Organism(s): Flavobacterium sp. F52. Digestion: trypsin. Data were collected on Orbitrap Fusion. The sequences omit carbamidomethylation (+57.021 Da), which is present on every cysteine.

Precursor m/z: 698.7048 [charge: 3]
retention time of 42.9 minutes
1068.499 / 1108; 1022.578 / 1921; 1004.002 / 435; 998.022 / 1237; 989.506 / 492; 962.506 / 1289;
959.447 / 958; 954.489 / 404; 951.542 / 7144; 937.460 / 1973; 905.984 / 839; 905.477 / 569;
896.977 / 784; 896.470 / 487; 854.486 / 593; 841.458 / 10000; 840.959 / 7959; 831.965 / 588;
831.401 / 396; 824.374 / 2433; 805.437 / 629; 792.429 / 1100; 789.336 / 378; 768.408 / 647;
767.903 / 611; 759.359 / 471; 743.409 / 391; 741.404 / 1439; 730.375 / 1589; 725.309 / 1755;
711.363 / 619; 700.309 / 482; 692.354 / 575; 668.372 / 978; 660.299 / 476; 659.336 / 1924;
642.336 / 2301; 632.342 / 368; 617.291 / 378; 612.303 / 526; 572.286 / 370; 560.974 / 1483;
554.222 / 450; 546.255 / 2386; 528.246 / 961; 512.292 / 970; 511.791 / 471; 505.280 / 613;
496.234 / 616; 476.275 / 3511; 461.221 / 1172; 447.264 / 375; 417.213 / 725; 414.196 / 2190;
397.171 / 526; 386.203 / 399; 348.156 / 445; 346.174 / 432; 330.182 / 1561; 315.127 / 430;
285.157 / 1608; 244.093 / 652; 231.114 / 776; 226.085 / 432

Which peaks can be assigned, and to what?
505.280 y4+, 642.336 y5+, 741.404 y6+, 854.486 y7+, 951.542 y8+, 476.275 y8++, 1022.578 y9+, 511.791 y9++, 668.372 y12++, 792.429 y14++, 840.959 y15++, 905.477 y16++, 962.506 y17++, 998.022 y18++, 285.157 b3+, 414.196 b4+, 612.303 b6+, 759.359 b7+, 959.447 b9+, 831.965 y15-H2O++, 896.470 y16-H2O++, 896.977 y16-NH3++, 989.506 y18-NH3++, 397.171 b4-NH3+, 386.203 a4+, 244.093 internal NE, 315.127 internal ANE, 346.174 internal PTF, 348.156 internal FAE, 417.213 internal PTFA, 496.234 internal HNMI, 546.255 internal PTFAE, 659.336 internal PTFAEL, 692.354 internal PLVHNM, 841.458 y15++ 13C, 905.984 y16++ 13C

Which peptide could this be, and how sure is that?
VANEPTFAELAPLVHNMIK - 99%